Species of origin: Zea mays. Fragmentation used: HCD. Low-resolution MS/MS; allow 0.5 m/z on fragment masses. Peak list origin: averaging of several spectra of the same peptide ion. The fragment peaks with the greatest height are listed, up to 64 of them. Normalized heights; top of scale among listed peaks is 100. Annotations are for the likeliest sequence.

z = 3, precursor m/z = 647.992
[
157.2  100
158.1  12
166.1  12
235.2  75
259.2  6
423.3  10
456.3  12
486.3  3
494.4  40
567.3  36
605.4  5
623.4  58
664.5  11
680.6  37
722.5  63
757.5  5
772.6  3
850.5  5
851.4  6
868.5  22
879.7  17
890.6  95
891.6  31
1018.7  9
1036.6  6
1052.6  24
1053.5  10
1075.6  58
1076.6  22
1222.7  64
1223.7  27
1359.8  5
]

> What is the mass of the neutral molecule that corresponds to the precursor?
That works out to 1940.954 Da: (m/z − 1.00728) × 3.

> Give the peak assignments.
157.2: y1-H2O or a2, 259.2: y2-NH3, 423.3: y3, 486.3: b4, 494.4: y4, 605.4: y5-H2O, 623.4: y5, 680.6: y12^2, 722.5: y6, 850.5: b7-NH3, 879.7: y15^2, 890.6: y8, 891.6: y8 13C, 1018.7: y9, 1052.6: b9, 1053.5: b9 13C, 1075.6: y10, 1076.6: y10 13C, 1222.7: y11, 1223.7: y11 13C, 1359.8: y12

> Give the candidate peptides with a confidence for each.
1. AIWDPHFGQPAVEAFTR [0.99]

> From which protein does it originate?
Photosystem I P700 chlorophyll a apoprotein A2 (psaB, P04967), residues 90 to 106.

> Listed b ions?
b4 and b9.

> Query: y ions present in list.
y3, y4, y5, y6, y8, y9, y10, y11, y12 and y15.